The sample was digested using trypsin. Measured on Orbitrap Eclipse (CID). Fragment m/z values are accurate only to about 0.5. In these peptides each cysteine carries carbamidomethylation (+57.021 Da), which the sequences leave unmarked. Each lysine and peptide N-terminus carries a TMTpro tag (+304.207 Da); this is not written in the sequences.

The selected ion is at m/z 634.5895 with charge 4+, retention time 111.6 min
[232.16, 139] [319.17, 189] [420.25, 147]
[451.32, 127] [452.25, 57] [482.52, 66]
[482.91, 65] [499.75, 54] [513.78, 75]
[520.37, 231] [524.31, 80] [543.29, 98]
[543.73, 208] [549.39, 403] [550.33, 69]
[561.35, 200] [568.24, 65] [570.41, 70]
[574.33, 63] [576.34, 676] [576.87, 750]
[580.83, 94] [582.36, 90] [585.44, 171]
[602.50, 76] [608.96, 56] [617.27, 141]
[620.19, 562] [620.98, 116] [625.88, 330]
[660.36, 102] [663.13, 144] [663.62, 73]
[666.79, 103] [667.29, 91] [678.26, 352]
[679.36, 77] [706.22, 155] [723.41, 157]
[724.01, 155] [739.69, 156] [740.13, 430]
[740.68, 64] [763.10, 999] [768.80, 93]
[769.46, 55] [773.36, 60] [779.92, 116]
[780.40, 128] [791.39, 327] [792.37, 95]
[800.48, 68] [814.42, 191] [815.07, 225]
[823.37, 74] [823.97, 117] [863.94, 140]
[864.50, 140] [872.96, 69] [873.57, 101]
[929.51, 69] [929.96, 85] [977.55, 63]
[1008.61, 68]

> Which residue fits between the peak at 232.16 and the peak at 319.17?
Observed 87.01, residue mass 87.03, matched to serine (S).

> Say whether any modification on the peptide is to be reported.
No, none.

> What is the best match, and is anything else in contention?
HAYGNTVLGDLLSVLEETSGR, 99%

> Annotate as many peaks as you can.
y(2) = 232.16; y(3) = 319.17; y(4) = 420.25; b(7)++ = 524.31; y(5) = 549.39; y(5) isotope = 550.33; b(8)++ = 580.83; y(11)++ = 602.50; b(10)++ = 666.79; y(6) = 678.26; b(11)++ = 723.41; y(7)-H2O = 773.36; b(12)++ = 780.40; y(7) = 791.39; y(7) isotope = 792.37; b(13)-H2O++ = 814.42; b(13)++ = 823.37; b(14)-H2O++ = 863.94; b(14)++ = 872.96; b(15)++ = 929.51; y(9) = 977.55

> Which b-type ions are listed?
b7, b8, b10, b11, b12, b13, b14 and b15.